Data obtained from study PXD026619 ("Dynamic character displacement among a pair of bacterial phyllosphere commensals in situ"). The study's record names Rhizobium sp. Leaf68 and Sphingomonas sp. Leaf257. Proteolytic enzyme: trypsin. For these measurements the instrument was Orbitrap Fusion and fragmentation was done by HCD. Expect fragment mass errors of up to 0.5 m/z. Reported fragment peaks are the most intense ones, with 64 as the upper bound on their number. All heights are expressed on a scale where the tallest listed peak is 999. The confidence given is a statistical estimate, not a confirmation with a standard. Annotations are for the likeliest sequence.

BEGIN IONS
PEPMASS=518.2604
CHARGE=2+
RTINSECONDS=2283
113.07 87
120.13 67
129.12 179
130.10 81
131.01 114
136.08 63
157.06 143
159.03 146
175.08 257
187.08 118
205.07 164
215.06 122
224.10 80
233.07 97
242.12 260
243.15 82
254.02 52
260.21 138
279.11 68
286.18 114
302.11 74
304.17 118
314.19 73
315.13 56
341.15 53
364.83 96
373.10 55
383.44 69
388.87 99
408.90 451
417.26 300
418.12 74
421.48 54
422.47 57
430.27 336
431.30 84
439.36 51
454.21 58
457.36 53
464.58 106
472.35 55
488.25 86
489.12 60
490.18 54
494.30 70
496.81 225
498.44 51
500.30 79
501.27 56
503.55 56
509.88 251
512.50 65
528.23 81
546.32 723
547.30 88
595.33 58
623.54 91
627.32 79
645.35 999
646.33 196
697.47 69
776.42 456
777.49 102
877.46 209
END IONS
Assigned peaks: {"175.08": "y1 +R", "304.17": "y2 +E", "417.26": "y3 +L", "546.32": "y4 +E", "645.35": "y5 +V", "776.42": "y6 +M", "388.87": "y6(2+)", "877.46": "y7 +T", "439.36": "y7(2+)", "159.03": "b2 +AS", "260.21": "b3 +T", "157.06": "y1-H2O", "286.18": "y2-H2O", "627.32": "y5-H2O", "430.27": "y7-H2O(2+)", "242.12": "b3-H2O", "373.10": "b4-H2O", "472.35": "b5-H2O", "131.01": "a2", "418.12": "y3 M+1", "547.30": "y4 M+1", "646.33": "y5 M+1", "777.49": "y6 M+1"}
First choice: ASTMVELER
Confidence: 99%
Theoretical neutral mass: 1034.5066 Da; Share of listed intensity explained: 57%; Bonds covered: 7 of 8; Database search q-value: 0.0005; Precursor neutral mass: 1034.506 Da